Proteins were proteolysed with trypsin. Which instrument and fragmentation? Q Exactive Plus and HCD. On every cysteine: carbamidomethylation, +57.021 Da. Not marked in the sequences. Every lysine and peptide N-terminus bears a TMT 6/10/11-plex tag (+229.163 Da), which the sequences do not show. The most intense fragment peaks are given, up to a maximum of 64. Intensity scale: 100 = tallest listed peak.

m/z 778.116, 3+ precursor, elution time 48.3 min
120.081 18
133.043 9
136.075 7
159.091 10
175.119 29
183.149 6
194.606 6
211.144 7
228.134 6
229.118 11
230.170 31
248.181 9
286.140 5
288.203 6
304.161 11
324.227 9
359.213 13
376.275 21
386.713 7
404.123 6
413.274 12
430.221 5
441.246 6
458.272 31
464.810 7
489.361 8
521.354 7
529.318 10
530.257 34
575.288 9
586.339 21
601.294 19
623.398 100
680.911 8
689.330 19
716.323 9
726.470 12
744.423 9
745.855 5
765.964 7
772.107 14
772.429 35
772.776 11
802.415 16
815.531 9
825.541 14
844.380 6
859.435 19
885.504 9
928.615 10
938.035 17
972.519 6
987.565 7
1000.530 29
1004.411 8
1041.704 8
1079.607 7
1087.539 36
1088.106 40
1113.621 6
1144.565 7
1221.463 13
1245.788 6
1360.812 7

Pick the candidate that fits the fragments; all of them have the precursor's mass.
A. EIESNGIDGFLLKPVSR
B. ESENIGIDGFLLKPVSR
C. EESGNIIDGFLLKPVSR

Option: B; peptide: ESENIGIDGFLLKPVSR.

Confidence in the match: 99%
Interpreted peaks: immonium F at 120.081 | y1 at 175.119 | int NI at 228.134 | int ID at 229.118 | tag ion at 230.170 | int GID at 286.140 | b1 at 359.213 | y4-NH3 at 441.246 | y4 at 458.272 | y6++ at 464.810 | y7++ at 521.354 | b3 at 575.288 | y9++ at 623.398 | y10++ at 680.911 | b4 at 689.330 | y12++ at 765.964 | p-H2O+++ at 772.107 | b5 at 802.415 | y5 at 815.531 | b6 at 859.435 | y6 at 928.615 | b13++ at 938.035 | b7 at 972.519 | y16++ at 987.565 | y7 at 1041.704 | b16++ at 1079.607 | b8 at 1087.539 | b9 at 1144.565 | y9 at 1245.788 | y10 at 1360.812
Another precursor seems to contribute: DLAGWIDLGCCQDAPEER [z=3] - y2 at 304.161 | b3 at 529.318 | y4 at 530.257 | b4 at 586.339 | y5 at 601.294 | y6 at 716.323 | y7 at 844.380 | b6 at 885.504 | b7 at 1000.530 | y8 at 1004.411 | b8 at 1113.621 | y10 at 1221.463